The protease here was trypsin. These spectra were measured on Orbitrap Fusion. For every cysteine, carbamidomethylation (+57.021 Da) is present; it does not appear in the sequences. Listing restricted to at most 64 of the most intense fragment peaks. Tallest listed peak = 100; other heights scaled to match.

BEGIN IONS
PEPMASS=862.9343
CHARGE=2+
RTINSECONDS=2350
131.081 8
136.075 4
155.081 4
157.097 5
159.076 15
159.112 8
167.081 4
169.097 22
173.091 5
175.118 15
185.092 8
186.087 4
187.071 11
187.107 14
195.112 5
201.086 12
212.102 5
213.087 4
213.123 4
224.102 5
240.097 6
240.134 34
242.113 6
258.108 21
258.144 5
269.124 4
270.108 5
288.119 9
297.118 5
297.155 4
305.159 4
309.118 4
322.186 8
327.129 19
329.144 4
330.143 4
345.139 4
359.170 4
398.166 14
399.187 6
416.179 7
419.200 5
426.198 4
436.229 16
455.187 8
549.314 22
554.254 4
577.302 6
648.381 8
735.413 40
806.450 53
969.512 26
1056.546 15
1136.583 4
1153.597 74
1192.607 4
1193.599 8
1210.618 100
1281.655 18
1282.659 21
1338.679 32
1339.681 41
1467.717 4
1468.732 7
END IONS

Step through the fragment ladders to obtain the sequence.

The neutral mass calculated from the precursor m/z 862.9343 and charge 2+ is 1723.854 Da.

The y series goes from the C-terminus, and its starting value is water plus a proton (19.018):
y1 175.118: +156.100 = R
y2 322.186: +147.068 = F
y3 436.229: +114.043 = N
y4 549.314: +113.085 = L/I
y5 648.381: +99.067 = V
y6 735.413: +87.032 = S
y7 806.450: +71.037 = A
y8 969.512: +163.062 = Y
y9 1056.546: +87.034 = S
y10 1153.597: +97.051 = P
y11 1210.618: +57.021 = G
y12 1281.655: +71.037 = A
y13 1338.679: +57.024 = G
y14 1467.717: +129.038 = E
How far from the last y ion to MH+? 257.14 = tentatively E + K, or R + T, order unknown

In the b series, reading runs from the N-terminus and begins at a proton (1.007):
b2 187.107: +186.100 = tentatively S + V, order unknown
b3 258.144: +71.037 = A

Together the steps give (186.100 Da)AEGAGPSYASVLNFR, with each open stretch written as its mass. Leu and Ile weigh the same, so both are written L.

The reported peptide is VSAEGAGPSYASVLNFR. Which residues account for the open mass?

- VS: calculated 186.100, observed 186.100
The whole peptide comes to 1723.853 Da, against 1723.854 measured.

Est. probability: 0.99
Peak annotations: y1 +R (175.118) | y2 +F (322.186) | y3 +N (436.229) | y4 +L (549.314) | y5 +V (648.381) | y6 +S (735.413) | y7 +A (806.450) | y8 +Y (969.512) | y9 +S (1056.546) | y10 +P (1153.597) | y10++ (577.302) | y11 +G (1210.618) | y12 +A (1281.655) | y13 +G (1338.679) | y14 +E (1467.717) | b2 +VS (187.107) | b3 +A (258.144) | y2-NH3 (305.159) | y3-NH3 (419.200) | y11-H2O (1192.607) | y11-NH3 (1193.599) | b2-H2O (169.097) | b3-H2O (240.134) | b5-H2O (426.198) | b7-H2O (554.254) | a2 (159.112) | internal-SA-CO (131.081) | internal-GP (155.081) | internal-PS-CO (157.097) | internal-SA (159.076) | internal-PS-H2O (167.081) | internal-AE-CO (173.091) | internal-PS (185.092) | internal-GAG (186.087) | internal-EG (187.071) | internal-AE (201.086) | internal-GPS-H2O (224.102) | internal-AEG-H2O (240.097) | internal-GPS (242.113) | internal-AEG (258.108) | internal-SAE-H2O (270.108) | internal-SAE (288.119) | internal-AEGA (329.144) | internal-SAEG (345.139) | Y immonium (136.075) | y12 M+1 (1282.659) | y13 M+1 (1339.681) | y14 M+1 (1468.732)